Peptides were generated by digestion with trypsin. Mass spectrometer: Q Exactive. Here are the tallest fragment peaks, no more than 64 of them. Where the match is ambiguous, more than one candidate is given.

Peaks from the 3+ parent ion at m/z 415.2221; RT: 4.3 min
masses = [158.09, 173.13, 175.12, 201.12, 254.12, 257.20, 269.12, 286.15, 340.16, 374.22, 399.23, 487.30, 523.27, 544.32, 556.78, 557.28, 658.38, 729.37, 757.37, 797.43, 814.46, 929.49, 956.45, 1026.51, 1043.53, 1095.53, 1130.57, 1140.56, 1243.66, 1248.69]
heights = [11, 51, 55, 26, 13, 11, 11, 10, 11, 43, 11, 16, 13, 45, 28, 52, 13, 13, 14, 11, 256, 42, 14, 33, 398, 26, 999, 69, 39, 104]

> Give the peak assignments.
175.12	y1
374.22	y3
487.30	y4
544.32	y5
814.46	y7
929.49	y8
1043.53	y9
1130.57	y10
201.12	b2
757.37	b7
158.09	y1-NH3
286.15	y2-NH3
399.23	y7-NH3++
1026.51	y9-NH3
556.78	y10-H2O++
557.28	y10-NH3++
173.13	a2
1243.66	parent

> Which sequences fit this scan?
1) LSNDNRGIAQR: 99%

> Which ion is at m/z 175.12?
The m/z 175.12 peak is y1, meaning the last residue (R), charge 1+.

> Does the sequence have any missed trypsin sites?
The sequence shows 1: after R6.